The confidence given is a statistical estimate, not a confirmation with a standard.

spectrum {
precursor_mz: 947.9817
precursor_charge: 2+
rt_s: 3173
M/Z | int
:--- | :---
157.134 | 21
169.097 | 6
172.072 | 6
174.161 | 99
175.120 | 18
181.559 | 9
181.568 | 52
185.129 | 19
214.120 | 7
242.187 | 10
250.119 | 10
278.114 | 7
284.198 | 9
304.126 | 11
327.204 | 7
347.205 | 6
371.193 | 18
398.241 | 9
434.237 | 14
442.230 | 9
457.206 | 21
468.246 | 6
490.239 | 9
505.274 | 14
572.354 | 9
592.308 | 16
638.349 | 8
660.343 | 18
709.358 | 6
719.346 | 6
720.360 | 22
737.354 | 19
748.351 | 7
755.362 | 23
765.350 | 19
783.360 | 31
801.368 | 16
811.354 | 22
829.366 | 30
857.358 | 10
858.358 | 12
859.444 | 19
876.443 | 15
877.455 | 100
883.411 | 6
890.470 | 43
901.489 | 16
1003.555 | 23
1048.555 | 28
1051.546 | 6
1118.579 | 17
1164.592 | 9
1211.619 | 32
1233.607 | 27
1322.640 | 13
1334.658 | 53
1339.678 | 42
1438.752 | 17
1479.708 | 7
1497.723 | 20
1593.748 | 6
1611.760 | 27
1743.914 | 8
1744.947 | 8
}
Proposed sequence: NGDK[Acetyl]VQYFQIK[Acetyl]NNSR (probable)
Chemical formula: C82H127N25O27
Monoisotopic mass: 1893.9333 Da
Mass error: +8.2 ppm
Share of listed intensity explained: 17%
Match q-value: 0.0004
Protein's organism: Saccharomyces cerevisiae
Observed mass: 1893.949 Da
Peak labels:
| m/z | ion |
|---|---|
| 1339.68 | y10 |
| 1211.62 | y9 |
| 1048.56 | y8 |
| 457.21 | b4 |
| 175.12 | y1 |
| 660.34 | y5 |
| 1438.75 | y11 |
| 901.49 | y7 |
| 490.24 | y4 |
| 172.07 | b2 |

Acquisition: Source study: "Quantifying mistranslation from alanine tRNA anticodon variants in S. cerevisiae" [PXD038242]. Origin (species): Saccharomyces cerevisiae. The sample: material: cells; medium: medium lacking leucine and uracil. The proteins underwent trypsin digestion. Acquisition: HCD on Orbitrap Eclipse.